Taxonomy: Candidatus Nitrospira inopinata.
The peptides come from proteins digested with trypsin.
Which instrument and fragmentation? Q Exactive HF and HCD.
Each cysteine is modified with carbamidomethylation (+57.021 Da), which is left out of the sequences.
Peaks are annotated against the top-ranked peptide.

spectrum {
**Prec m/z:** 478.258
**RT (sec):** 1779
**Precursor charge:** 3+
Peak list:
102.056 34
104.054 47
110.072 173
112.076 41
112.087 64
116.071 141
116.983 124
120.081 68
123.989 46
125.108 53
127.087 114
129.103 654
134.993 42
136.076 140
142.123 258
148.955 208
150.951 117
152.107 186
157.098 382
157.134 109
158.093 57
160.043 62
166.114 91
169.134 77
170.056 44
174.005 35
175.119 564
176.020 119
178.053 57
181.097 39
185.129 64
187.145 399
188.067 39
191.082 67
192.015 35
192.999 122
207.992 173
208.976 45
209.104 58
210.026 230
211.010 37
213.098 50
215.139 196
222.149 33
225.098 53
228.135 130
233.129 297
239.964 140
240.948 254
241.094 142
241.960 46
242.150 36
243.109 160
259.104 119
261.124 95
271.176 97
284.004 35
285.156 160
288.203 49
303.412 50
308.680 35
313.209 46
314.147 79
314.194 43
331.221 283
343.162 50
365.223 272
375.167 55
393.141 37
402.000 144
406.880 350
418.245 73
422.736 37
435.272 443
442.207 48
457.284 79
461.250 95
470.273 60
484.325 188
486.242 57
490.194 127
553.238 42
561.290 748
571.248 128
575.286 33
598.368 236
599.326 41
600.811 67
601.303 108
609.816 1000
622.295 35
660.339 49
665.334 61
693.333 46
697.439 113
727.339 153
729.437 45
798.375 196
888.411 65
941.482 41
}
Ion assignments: 175.119 y1 | 331.221 y2 | 166.114 y2++ | 308.680 y5++ | 729.437 y6 | 365.223 y6++ | 422.736 y7++ | 561.290 y9++ | 609.816 y10++ | 406.880 y10+++ | 660.339 y11++ | 215.139 b2 | 158.093 y1-NH3 | 313.209 y2-H2O | 314.194 y2-NH3 | 486.242 y4-NH3 | 599.326 y5-NH3 | 941.482 y8-NH3 | 600.811 y10-H2O++ | 601.303 y10-NH3++ | 187.145 a2 | 343.162 internal NDL | 375.167 internal PYN | 393.141 internal YND | 490.194 internal PYND | 112.087 Imm-R-NH3 | 136.076 Imm-Y
Putative peptide: LTPYNDLLGDRR (99%)
Modifications: none | Protein's organism: Candidatus Nitrospira | Precursor neutral mass: 1431.752 Da | Order taken from the database: Y4-N5, L8-D10